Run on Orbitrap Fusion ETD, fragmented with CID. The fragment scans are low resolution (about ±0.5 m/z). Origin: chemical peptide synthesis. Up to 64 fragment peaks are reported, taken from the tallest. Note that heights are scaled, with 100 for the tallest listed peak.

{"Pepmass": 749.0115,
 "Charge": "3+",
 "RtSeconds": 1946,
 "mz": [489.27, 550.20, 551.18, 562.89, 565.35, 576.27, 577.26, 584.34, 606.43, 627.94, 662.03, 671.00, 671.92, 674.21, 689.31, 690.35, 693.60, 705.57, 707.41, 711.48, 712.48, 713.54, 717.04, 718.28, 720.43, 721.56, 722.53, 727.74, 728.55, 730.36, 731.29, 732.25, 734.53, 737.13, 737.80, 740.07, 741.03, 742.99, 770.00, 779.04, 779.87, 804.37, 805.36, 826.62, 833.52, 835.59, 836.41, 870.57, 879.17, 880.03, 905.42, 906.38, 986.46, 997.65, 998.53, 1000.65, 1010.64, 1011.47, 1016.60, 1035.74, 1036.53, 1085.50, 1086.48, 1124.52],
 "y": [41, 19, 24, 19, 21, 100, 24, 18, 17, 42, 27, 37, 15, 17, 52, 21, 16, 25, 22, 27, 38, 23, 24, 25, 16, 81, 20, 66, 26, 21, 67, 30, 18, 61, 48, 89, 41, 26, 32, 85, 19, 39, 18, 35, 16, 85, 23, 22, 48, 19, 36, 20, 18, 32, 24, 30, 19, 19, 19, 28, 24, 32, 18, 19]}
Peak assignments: y4 = 489.27, y5 = 576.27, y6 = 689.31, y7 = 804.37, y8 = 905.42, b10 = 1124.52, b10++ = 562.89, b11++ = 606.43, b12++ = 671.00, b13++ = 721.56, b14++ = 779.04, b15++ = 835.59, b16++ = 879.17, b18++ = 1000.65, y6 M+1 = 690.35, y7 M+1 = 805.36, y8 M+1 = 906.38
Assignment: LDTHQVSDDLSETDISNEAR (confidence 99%)
Chemical formula: C90H145N27O40
Monoisotopic mass: 2244.0142 Da
Mass error: -0.7 ppm
Intensity explained: 36%
Bond coverage: 8 of 19
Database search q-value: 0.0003
Observed mass: 2244.013 Da
Termini: one end was not made by the enzyme
Residues whose order the peaks leave open: L1-L10, N17-E18, A19-R20